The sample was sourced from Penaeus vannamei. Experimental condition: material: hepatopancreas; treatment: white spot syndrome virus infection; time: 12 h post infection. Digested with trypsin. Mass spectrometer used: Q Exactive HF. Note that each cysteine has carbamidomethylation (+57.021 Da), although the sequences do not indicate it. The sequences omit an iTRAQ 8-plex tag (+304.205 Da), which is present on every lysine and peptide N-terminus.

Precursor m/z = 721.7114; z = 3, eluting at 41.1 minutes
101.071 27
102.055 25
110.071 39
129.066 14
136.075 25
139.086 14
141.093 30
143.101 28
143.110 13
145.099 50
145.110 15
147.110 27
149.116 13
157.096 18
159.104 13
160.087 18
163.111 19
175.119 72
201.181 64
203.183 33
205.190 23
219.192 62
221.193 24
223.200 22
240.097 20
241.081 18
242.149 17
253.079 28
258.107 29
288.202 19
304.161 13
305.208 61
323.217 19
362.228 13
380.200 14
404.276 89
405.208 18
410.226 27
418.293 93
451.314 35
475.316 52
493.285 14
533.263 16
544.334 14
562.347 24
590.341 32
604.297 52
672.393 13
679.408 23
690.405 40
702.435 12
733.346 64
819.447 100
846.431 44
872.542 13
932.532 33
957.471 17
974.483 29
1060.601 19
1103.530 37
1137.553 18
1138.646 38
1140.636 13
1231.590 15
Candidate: VASQELQEQLEAQTER
Posterior probability: 99%
Modified residues: only the fixed ones
Chemical formula: C83[13C]7H151N26[15N]O34
Calculated monoisotopic mass: 2162.1122 Da
Precursor error: +0.1 ppm
Intensity explained: 42%
Protein match: Dynein heavy chain, cytoplasmic (C7M84_025389, A0A3R7PSP3)
Protein positions: 3231-3246
Fragment annotation:
imm(Q)	101.07
imm(E)	102.06
y(1)+	175.12
y(2)+	304.16
b(1)+	404.28
y(3)+	405.21
b(2)+	475.32
y(4)+	533.26
b(3)-H2O+	544.33
b(3)+	562.35
y(5)+	604.30
b(4)-H2O+	672.39
b(4)+	690.41
y(6)+	733.35
b(5)+	819.45
y(7)+	846.43
b(6)+	932.53
y(8)-NH3+	957.47
y(8)+	974.48
b(7)+	1060.60
y(9)+	1103.53
y(10)+	1231.59